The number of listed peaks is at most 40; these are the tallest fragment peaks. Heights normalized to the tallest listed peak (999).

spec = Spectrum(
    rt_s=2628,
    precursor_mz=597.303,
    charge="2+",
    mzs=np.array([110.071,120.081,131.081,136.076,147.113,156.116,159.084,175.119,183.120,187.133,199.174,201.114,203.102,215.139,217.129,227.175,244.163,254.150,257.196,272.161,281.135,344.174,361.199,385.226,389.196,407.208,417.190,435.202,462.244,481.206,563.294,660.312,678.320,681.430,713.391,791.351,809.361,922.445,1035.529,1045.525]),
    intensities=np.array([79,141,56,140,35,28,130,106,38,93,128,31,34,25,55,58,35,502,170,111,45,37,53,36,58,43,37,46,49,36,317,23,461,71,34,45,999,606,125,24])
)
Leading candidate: GTLLMDTTWR
Probability correct: 0.99
Modified residues: none
Elemental formula: C52H84N14O16S
Monoisotopic mass: 1192.5910 Da
Share of listed intensity explained: 71%
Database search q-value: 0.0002
Neutral mass: 1192.591 Da
Residues the ladder does not order: G1-T2
Marked peaks: [(131.081, "a(2)"), (175.119, "y(1)"), (203.102, "internal TT"), (215.139, "internal TL"), (227.175, "internal LL"), (244.163, "a(3)"), (254.150, "b(3)-H2O"), (272.161, "b(3)"), (344.174, "y(2)-NH3"), (361.199, "y(2)"), (462.244, "y(3)"), (563.294, "y(4)"), (660.312, "y(5)-H2O"), (678.320, "y(5)"), (791.351, "y(6)-H2O"), (809.361, "y(6)"), (922.445, "y(7)"), (1035.529, "y(8)")]

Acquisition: The proteins were cleaved with trypsin.